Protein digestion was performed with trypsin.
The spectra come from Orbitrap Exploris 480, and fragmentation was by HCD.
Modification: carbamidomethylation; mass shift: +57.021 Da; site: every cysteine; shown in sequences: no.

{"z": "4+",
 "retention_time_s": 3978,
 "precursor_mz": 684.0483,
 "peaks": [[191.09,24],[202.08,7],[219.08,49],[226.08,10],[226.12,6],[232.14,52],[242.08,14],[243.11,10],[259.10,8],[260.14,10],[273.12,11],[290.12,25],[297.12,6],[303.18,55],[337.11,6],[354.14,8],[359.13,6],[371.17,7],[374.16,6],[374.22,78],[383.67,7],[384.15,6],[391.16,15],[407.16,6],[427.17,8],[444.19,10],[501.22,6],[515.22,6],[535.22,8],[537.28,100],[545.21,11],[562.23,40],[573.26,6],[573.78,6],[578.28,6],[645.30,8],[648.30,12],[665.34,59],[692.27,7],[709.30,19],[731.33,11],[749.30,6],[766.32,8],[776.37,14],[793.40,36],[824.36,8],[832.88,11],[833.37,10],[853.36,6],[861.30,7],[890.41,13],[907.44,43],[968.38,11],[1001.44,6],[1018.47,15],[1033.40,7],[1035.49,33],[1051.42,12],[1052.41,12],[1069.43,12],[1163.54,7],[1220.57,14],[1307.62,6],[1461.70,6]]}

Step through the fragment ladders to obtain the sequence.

The neutral mass of the precursor (m/z 684.0483, 4+) is 2732.164 Da.

The y series goes from the C-terminus, and its starting value is water plus a proton (19.018):
y2 232.14: +213.12 = a gap that fits G + R, or N + V (order open)
y3 303.18: +71.04 = A
y4 374.22: +71.04 = A
y5 537.28: +163.06 = Y
y6 665.34: +128.06 = Q
y7 793.40: +128.06 = Q
y8 907.44: +114.04 = N
y9 1035.49: +128.05 = Q
y10 1163.54: +128.05 = Q
y11 1220.57: +57.03 = G
y12 1307.62: +87.05 = S
Remaining mass between the last y ion and MH+: 1425.55 = a gap that this step does not resolve

b series from the N-terminal end, starting value H+ (1.007):
b2 219.08: +218.07 = a gap that fits A + M(+15.99), or M + S (order open)
b3 290.12: +71.04 = A
b4 391.16: +101.04 = T
b6 562.23: +171.07 = a gap that fits G + N (order open)
b7 709.30: +147.07 = F
b8 766.32: +57.02 = G
b9 853.36: +87.04 = S
b10 968.38: +115.02 = D
b11 1069.43: +101.05 = T

b 1069.43 plus y 1307.62 differs from the neutral mass plus two protons by 357.13 = a gap that this step does not resolve

These steps get as far as [gap 218.07]AT[gap 171.07]FGSDT[gap 357.13]SGQQNQQYAA[gap 213.12], leaving the gaps open.

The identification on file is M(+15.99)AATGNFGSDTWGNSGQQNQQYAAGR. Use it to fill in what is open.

M(+15.99)A weighs 218.073, for the gap of 218.07.
GN weighs 171.064, for the gap of 171.07.
WGN weighs 357.144, for the gap of 357.13.
GR weighs 213.123, for the gap of 213.12.
Total: 2732.163 Da calculated, 2732.164 Da from the precursor.

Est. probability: 99%
Fragment matches:
232.14	y2
303.18	y3
374.22	y4
537.28	y5
665.34	y6
793.40	y7
907.44	y8
1035.49	y9
1163.54	y10
1220.57	y11
1307.62	y12
832.88	y15^2
219.08	b2
290.12	b3
391.16	b4
562.23	b6
709.30	b7
766.32	b8
853.36	b9
968.38	b10
1069.43	b11
648.30	y6-NH3
776.37	y7-NH3
890.41	y8-NH3
1018.47	y9-NH3
645.30	y12-H2O^2
731.33	y14-NH3^2
824.36	y15-NH3^2
226.12	b3-CH4SO
545.21	b6-NH3
692.27	b7-NH3
749.30	b8-NH3
1051.42	b11-H2O
1052.41	b11-NH3
191.09	a2
202.08	int(NS)
243.11	int(QN)
259.10	int(GNS)
273.12	int(TGN)
371.17	int(QQN)
407.16	int(FGSD)